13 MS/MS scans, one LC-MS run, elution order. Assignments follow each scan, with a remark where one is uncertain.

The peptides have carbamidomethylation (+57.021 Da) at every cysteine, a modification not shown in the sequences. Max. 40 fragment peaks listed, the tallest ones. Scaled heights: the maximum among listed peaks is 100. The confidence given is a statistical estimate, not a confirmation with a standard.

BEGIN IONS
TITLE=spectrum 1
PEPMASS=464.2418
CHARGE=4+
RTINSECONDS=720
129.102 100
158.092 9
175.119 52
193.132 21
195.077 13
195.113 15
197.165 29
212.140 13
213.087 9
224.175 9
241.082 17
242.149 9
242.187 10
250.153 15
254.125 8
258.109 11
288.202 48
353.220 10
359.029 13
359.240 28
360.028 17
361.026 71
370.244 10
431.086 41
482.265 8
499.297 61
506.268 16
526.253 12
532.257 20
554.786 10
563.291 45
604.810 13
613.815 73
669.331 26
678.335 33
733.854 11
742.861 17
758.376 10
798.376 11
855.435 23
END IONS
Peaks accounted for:
mz,ion
175.119,y1+
288.202,y2+
359.240,y3+
250.153,y5++
758.376,y8+
855.435,y9+
506.268,y10++
563.291,y11++
613.815,y12++
742.861,y14++
242.187,b2+
370.244,b3+
678.335,b12++
158.092,y1-NH3+
604.810,y12-H2O++
733.854,y14-H2O++
798.376,y15-NH3++
224.175,b2-H2O+
353.220,b3-NH3+
482.265,b4-NH3+
669.331,b12-H2O++
242.149,internal IQ
258.109,internal QE
Leading candidate: KIQEETNRPGSDGT[Dehydrated]ALR (strong)
Bonds covered: 11 of 16
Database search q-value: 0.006
Order not fixed by the main ion series: K1-I2, G10-D12, G13-T14

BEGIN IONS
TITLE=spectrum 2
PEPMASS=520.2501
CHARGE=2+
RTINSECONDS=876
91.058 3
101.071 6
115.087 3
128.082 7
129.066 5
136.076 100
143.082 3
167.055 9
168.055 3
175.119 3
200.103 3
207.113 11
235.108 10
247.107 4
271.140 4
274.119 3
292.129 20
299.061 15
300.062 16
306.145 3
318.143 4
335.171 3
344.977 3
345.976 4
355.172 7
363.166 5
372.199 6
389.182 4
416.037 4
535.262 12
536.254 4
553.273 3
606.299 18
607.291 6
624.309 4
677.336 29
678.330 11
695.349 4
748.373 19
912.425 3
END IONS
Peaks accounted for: none
Leading candidate: no reliable match

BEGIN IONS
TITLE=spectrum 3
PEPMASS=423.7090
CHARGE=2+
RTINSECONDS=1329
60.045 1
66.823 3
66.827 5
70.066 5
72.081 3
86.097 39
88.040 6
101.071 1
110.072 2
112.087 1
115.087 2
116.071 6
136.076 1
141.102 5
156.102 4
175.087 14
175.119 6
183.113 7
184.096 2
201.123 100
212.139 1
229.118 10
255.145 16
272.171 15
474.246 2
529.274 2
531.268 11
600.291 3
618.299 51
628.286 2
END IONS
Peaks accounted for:
mz,ion
175.119,y1+
272.171,y2+
474.246,y3+
531.268,y4+
618.299,y5+
229.118,b2+
255.145,y2-NH3+
600.291,y5-H2O+
88.040,a1+
201.123,a2+
60.045,imm S
70.066,imm P
86.097,imm L/I
112.087,imm R-NH3
Leading candidate: DLSGW[Oxidation]PR (moderate)

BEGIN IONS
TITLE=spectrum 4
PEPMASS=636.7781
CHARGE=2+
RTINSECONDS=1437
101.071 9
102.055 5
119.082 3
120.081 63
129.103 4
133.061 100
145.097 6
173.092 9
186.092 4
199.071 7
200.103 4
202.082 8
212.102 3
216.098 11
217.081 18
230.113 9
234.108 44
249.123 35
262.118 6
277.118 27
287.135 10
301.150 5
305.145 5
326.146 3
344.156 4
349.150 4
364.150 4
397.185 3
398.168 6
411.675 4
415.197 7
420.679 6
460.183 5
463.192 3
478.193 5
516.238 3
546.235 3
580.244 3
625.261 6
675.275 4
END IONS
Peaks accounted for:
mz,ion
133.061,y1+
234.108,y2+
305.145,y3+
277.118,b2+
364.150,b3+
478.193,b4+
625.261,b5+
216.098,y2-H2O+
217.081,y2-NH3+
287.135,y3-H2O+
415.197,y4-H2O+
516.238,y5-H2O+
460.183,b4-H2O+
249.123,a2+
145.097,internal AT-CO
173.092,internal AT
200.103,internal QA
202.082,internal SN
212.102,internal TQ-H2O
230.113,internal TQ
262.118,internal NF
301.150,internal TQA
326.146,internal NTQ-H2O
344.156,internal NTQ
349.150,internal SNF
463.192,internal SNFN
101.071,imm Q
102.055,imm E
120.081,imm F
Leading candidate: FESNFNTQATN (very strong)
Bonds covered: 7 of 10
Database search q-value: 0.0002
Order not fixed by the main ion series: F1-E2, N6-Q8

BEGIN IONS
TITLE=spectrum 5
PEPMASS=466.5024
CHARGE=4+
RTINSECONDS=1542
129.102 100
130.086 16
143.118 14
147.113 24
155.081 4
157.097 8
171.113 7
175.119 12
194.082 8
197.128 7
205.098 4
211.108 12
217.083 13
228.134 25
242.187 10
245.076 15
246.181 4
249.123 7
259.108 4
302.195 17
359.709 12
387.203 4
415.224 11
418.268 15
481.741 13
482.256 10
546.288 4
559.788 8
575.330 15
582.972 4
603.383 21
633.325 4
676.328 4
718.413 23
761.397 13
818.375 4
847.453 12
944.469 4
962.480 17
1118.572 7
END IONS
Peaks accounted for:
mz,ion
147.113,y1+
246.181,y2+
418.268,y4+
603.383,y6+
302.195,y6++
718.413,y7+
359.709,y7++
847.453,y8+
962.480,y9+
481.741,y9++
1118.572,y11+
559.788,y11++
633.325,y12++
228.134,b2+
129.102,y1-H2O+
130.086,y1-NH3+
415.224,y8-H2O++
944.469,y9-H2O+
211.108,b2-NH3+
157.097,internal GV
205.098,internal FG
217.083,internal DE-CO
242.187,internal LK
245.076,internal DE
Leading candidate: VQLKEFGVDEN[Deamidated]GKATVK (very strong)
Bonds covered: 10 of 16
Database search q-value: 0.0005
Order not fixed by the main ion series: V1-Q2, L3-E5, G7-V8, G12-K13, A14-T15

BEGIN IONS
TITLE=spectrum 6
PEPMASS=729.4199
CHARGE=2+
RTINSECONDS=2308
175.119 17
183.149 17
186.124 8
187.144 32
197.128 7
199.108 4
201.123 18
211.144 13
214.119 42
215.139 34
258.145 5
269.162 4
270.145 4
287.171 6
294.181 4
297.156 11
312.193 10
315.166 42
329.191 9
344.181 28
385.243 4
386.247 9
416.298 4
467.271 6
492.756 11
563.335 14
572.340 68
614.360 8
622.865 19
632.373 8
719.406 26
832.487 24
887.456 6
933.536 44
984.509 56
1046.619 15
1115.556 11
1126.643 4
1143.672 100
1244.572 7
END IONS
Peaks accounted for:
mz,ion
175.119,y1+
416.298,y3+
632.373,y5+
719.406,y6+
832.487,y7+
933.536,y8+
467.271,y8++
1046.619,y9+
1143.672,y10+
572.340,y10++
622.865,y11++
214.119,b3+
315.166,b4+
614.360,y5-H2O+
1126.643,y10-NH3+
563.335,y10-H2O++
297.156,b4-H2O+
186.124,a3+
287.171,a4+
183.149,internal PL-CO
187.144,internal LT-CO
197.128,internal LT-H2O
199.108,internal TP
201.123,internal VT
211.144,internal PL
215.139,internal LT
258.145,internal GVT
294.181,internal TPL-H2O
312.193,internal TPL
Leading candidate: GGVTPLTLSSELKR (very strong)
Bonds covered: 9 of 13
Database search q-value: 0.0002
Order not fixed by the main ion series: G1-V3, S10-E11, L12-K13

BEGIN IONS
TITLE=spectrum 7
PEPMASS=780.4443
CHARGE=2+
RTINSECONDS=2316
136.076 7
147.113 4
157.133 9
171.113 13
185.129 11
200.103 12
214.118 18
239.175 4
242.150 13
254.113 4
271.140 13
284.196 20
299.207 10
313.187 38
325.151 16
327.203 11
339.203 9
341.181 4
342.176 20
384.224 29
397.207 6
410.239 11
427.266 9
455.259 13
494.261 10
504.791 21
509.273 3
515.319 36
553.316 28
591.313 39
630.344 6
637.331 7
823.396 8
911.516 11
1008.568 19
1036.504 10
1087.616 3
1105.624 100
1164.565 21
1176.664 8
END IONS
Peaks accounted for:
mz,ion
147.113,y1+
515.319,y5+
630.344,y6+
911.516,y9+
1008.568,y10+
504.791,y10++
1105.624,y11+
553.316,y11++
1176.664,y12+
185.129,b2+
313.187,b3+
384.224,b4+
455.259,b5+
1087.616,y11-H2O+
157.133,a2+
427.266,a5+
200.103,internal QA
242.150,internal LQ
271.140,internal QAA
397.207,internal PALD
494.261,internal PPALD
591.313,internal PPPALD
Leading candidate: ALQAAPPPALDPATVK (very strong)
Bonds covered: 9 of 15
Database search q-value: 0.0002
Order not fixed by the main ion series: A1-L2, P8-L10, P12-V15

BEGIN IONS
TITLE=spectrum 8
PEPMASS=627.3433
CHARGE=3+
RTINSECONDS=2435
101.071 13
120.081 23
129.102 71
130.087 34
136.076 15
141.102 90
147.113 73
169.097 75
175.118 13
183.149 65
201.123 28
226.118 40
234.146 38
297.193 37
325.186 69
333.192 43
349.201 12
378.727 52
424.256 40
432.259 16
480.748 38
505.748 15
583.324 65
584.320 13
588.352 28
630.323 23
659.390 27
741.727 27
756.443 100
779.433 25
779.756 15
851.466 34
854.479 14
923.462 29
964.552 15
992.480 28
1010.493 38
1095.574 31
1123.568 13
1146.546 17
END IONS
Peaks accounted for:
mz,ion
147.113,y1+
333.192,y2+
432.259,y3+
588.352,y5+
659.390,y6+
756.443,y7+
378.727,y7++
201.123,b2+
583.324,b5+
923.462,b8+
1010.493,b9+
505.748,b9++
1123.568,b10+
129.102,y1-H2O+
130.087,y1-NH3+
992.480,b9-H2O+
1095.574,a10+
141.102,internal PA-CO
169.097,internal PA
226.118,internal PQ
325.186,internal PAGV
424.256,internal PAGVV
101.071,imm Q
Leading candidate: ISRPEPQDSLPAGVVWK at M+1 (very strong)
Bonds covered: 10 of 16
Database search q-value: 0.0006
Order not fixed by the main ion series: I1-S2, R3-E5, P6-D8, G13-V14

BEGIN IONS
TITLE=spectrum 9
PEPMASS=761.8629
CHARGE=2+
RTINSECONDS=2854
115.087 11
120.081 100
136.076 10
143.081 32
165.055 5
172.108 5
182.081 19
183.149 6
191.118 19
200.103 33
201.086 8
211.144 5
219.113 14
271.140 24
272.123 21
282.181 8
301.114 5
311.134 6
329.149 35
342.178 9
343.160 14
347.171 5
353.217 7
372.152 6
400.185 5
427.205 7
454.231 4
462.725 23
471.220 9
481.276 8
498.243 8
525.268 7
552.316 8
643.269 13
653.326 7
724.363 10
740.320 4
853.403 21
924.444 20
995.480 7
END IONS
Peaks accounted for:
mz,ion
182.081,y1+
329.149,y2+
400.185,y3+
143.081,b2+
272.123,b3+
343.160,b4+
471.220,b5+
643.269,b7+
740.320,b8+
853.403,b9+
924.444,b10+
995.480,b11+
115.087,a2+
172.108,internal AQ-CO
183.149,internal PI-CO
191.118,internal AF-CO
200.103,internal AQ
201.086,internal AE
211.144,internal PI
219.113,internal AF
271.140,internal AAQ
282.181,internal PIA
301.114,internal QGD
342.178,internal AAQA
347.171,internal QAF
353.217,internal PIAA
372.152,internal AQGD
481.276,internal PIAAQ
552.316,internal PIAAQA
120.081,imm F
136.076,imm Y
Leading candidate: AAEAQGDPIAAQAFY (very strong)
Bonds covered: 12 of 14
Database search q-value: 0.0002
Order not fixed by the main ion series: G6-D7

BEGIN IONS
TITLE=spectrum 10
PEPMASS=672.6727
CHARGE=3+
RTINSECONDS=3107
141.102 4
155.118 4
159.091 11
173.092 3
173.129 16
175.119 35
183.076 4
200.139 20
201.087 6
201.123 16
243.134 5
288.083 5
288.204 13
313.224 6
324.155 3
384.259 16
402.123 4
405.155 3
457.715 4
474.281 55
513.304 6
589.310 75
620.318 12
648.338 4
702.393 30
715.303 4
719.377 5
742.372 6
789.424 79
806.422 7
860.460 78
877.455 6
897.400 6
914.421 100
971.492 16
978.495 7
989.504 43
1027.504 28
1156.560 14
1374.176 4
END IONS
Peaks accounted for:
mz,ion
175.119,y1+
288.204,y2+
474.281,y3+
589.310,y4+
702.393,y5+
789.424,y6+
860.460,y7+
989.504,y8+
200.139,b2+
313.224,b3+
384.259,b4+
513.304,b5+
742.372,b7+
914.421,b9+
457.715,b9++
1027.504,b10+
971.492,y8-H2O+
897.400,b9-NH3+
173.092,internal AE-CO
173.129,internal SI-CO
183.076,internal AE-H2O
201.087,internal AE
201.123,internal SI
243.134,internal IE
288.083,internal N[Deamidated]GD
402.123,internal NN[Deamidated]GD
159.091,imm W
Leading candidate: KALAENN[Deamidated]GDIEASIDWLR (strong); KALAEN[Deamidated]NGDIEASIDWLR (very weak)
Bonds covered: 14 of 17
Order not fixed by the main ion series: K1-A2, N6-N7, G8-D9

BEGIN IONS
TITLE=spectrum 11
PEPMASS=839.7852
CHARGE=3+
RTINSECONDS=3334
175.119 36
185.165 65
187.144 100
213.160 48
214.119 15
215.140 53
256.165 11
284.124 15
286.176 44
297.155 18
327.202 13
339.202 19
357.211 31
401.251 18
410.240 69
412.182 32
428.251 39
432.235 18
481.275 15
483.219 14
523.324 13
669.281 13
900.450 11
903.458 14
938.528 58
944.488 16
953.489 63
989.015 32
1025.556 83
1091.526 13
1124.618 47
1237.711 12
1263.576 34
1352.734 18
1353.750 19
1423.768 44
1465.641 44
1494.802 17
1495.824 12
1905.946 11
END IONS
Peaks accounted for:
mz,ion
175.119,y1+
401.251,y3+
938.528,y8+
1025.556,y9+
1124.618,y10+
1237.711,y11+
1352.734,y12+
1423.768,y13+
1494.802,y14+
953.489,y18++
989.015,y19++
215.140,b2+
286.176,b3+
357.211,b4+
428.251,b5+
944.488,y18-H2O++
339.202,b4-H2O+
410.240,b5-H2O+
523.324,b6-H2O+
187.144,a2+
185.165,internal LV-CO
213.160,internal LV
214.119,internal AAA
256.165,internal IAA
284.124,internal APD
327.202,internal IAAA
412.182,internal PDAQ
483.219,internal PDAQA
Leading candidate: TIAAAIAPDAQAADLVSPGHVFP[Oxidation]LR (weak); TIAAAIAPDAQAADLVSP[Oxidation]GHVFPLR (very weak)

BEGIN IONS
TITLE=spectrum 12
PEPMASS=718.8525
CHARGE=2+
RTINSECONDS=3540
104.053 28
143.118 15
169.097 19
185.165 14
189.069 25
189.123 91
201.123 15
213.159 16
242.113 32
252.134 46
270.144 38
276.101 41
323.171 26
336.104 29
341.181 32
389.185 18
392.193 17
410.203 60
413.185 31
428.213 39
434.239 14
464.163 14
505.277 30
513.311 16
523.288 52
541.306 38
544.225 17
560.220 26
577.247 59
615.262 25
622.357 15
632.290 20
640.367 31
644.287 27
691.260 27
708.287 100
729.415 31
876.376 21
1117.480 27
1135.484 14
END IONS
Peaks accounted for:
mz,ion
189.123,y2+
729.415,y8+
189.069,b2+
336.104,b3+
464.163,b4+
577.247,b5+
708.287,b6+
876.376,b8+
1135.484,b11+
560.220,b5-NH3+
644.287,b6-CH4SO+
691.260,b6-NH3+
1117.480,b11-H2O+
252.134,internal PAT-H2O
270.144,internal PAT
341.181,internal PATA
389.185,internal M[Oxidation]QL
428.213,internal PATAS
104.053,imm M
Leading candidate: GMM[Oxidation]QLMPATASLVA (moderate); GM[Oxidation]MQLMPATASLVA (very weak)

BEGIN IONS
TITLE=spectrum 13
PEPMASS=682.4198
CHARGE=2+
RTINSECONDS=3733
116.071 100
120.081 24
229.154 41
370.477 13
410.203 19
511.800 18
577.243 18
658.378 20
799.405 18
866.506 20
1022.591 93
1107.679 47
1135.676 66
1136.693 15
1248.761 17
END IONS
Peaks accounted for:
mz,ion
116.071,y1+
229.154,y2+
866.506,b8+
1022.591,b10+
511.800,b10++
1135.676,b11+
1248.761,b12+
1107.679,a11+
Leading candidate: TVRPILGEVGILP (strong)
Bonds covered: 4 of 12
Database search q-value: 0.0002
Order not fixed by the main ion series: T1-E8, V9-G10

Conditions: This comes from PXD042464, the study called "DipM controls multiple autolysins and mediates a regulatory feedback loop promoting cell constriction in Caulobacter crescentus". Taxon: Caulobacter vibrioides. The proteins underwent trypsin digestion. The fragmentation method was HCD, and the measurements were made on Q Exactive Plus.